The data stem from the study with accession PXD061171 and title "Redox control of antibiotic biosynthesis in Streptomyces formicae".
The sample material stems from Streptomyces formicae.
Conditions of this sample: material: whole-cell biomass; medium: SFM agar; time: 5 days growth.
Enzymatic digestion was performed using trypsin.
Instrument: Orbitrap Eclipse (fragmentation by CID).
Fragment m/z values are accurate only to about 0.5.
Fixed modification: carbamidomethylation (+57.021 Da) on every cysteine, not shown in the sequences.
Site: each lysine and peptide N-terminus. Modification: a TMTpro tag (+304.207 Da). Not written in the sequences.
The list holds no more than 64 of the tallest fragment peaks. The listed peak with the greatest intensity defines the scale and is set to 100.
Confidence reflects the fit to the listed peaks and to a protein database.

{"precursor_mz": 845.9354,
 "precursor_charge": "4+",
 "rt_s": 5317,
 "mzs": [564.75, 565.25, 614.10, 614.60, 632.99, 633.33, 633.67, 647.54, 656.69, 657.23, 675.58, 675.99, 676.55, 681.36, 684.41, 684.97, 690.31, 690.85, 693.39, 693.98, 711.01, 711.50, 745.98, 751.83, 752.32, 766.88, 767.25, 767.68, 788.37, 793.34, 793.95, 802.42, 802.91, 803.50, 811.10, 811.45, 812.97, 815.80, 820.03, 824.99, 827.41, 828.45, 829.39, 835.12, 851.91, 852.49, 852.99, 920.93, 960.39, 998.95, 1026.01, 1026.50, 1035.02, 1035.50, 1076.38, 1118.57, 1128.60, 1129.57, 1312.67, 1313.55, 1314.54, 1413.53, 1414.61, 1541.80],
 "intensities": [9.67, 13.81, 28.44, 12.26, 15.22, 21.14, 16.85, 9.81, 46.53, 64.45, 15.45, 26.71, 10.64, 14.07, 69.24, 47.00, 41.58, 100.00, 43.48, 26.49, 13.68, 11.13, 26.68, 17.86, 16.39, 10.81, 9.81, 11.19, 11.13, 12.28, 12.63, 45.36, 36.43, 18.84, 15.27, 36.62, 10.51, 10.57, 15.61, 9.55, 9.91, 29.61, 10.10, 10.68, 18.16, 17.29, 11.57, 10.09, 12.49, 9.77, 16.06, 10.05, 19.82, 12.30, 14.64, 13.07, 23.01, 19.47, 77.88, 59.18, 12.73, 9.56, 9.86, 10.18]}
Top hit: REPEELIVDFAVHGATPSPADGPATSWAR (fairly confident)
Calculated monoisotopic mass: 3379.7122 Da | Precursor error: +0.1 ppm | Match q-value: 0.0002 | Precursor neutral mass: 3379.712 Da
Ion assignments: 1312.67 = y13, 1313.55 = y13 isotope, 656.69 = b15^3+ or y13^2+, 802.42 = b11^2+, 693.39 = b9^2+, 828.45 = y8-NH3, 1128.60 = y11, 1035.02 = b16^2+, 1129.57 = y11 isotope, 851.91 = b12^2+, 960.39 = y9, 788.37 = y7, 766.88 = b10^2+, 812.97 = y24^3+, 1541.80 = y16, 829.39 = y8-NH3 isotope, 827.41 = y8-H2O, 1414.61 = y14 isotope, 998.95 = y20^2+, 564.75 = y11^2+, 1413.53 = y14